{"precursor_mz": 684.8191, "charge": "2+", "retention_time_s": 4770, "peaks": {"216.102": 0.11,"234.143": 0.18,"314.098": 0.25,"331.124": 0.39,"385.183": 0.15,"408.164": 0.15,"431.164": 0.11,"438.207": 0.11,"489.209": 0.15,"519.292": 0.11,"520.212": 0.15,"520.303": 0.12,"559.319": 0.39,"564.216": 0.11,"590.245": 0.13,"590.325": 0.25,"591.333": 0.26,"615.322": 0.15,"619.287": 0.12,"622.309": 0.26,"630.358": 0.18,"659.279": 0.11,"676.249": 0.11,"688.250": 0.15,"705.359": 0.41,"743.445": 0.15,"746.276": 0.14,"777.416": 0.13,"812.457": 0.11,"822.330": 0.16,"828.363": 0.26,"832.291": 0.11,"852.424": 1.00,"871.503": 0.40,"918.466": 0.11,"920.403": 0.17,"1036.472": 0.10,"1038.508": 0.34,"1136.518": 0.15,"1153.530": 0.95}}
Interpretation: SQDWFDAWVSK (high, 99%)
PTMs: none | Elemental formula: C64H85N15O19 | Monoisotopic mass: 1367.6146 Da | Bonds covered: 7 of 10 | Protein's organism: Homo sapiens | Stretches of unproven order: S1-Q2, W8-V9, S10-K11
Matched peaks: y2 at 234.143, y4 at 519.292, y5 at 590.325, y6 at 705.359, y7 at 852.424, y8 at 1038.508, y9 at 1153.530, b2 at 216.102, b3 at 331.124, y9-NH3 at 1136.518, b3-NH3 at 314.098

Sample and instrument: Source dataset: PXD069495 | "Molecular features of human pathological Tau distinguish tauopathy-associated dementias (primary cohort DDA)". The sample under study is from Homo sapiens. The sample: material: cerebral cortex; clinical group: chronic traumatic encephalopathy; extract: sarkosyl-insoluble fraction. Digested with trypsin. Tandem mass spectra were obtained on timsTOF Pro.